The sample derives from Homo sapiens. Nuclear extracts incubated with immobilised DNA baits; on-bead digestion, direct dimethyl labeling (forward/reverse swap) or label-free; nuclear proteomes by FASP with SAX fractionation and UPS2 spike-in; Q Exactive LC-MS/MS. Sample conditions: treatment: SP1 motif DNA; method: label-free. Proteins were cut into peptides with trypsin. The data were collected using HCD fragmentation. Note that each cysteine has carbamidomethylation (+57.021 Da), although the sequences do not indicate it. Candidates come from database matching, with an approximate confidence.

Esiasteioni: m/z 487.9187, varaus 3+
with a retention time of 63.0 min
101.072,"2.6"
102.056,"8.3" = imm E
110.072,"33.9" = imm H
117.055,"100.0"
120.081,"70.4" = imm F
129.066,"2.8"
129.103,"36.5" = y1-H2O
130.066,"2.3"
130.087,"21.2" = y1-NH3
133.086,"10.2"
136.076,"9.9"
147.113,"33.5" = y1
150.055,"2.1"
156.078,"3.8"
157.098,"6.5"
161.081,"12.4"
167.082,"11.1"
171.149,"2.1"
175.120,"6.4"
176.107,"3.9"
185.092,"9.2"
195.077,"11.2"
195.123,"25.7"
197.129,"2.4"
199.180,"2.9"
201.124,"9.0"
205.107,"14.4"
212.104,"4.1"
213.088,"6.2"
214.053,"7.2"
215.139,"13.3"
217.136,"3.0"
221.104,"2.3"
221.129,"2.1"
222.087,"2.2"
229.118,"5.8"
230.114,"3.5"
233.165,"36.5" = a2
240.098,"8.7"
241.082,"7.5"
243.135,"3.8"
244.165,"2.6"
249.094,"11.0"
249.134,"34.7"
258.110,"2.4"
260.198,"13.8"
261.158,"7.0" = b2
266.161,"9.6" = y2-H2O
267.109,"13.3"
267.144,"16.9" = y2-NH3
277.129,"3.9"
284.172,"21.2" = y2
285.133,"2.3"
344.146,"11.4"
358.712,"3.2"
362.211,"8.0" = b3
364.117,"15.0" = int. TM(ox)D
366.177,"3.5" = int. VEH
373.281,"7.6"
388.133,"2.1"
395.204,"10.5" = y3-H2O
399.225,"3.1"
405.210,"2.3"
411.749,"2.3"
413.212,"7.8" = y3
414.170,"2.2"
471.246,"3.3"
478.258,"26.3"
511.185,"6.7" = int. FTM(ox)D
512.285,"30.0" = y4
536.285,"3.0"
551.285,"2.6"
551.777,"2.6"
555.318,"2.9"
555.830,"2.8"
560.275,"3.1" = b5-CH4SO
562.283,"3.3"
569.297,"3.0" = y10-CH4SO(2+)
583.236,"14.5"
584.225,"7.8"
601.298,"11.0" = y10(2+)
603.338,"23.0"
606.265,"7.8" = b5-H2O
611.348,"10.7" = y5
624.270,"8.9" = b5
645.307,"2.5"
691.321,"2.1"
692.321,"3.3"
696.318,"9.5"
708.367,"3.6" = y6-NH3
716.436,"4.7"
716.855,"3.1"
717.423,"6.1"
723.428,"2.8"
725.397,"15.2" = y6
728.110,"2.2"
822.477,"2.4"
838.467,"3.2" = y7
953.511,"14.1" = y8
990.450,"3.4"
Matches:
* LFTM(ox)DLNVVEHK: near certain
Modifications: oxidation on M4
Error: +0.6 ppm
Cleavages seen: 10 of 11
Species: Homo sapiens
Residues the ladder does not order: L1-F2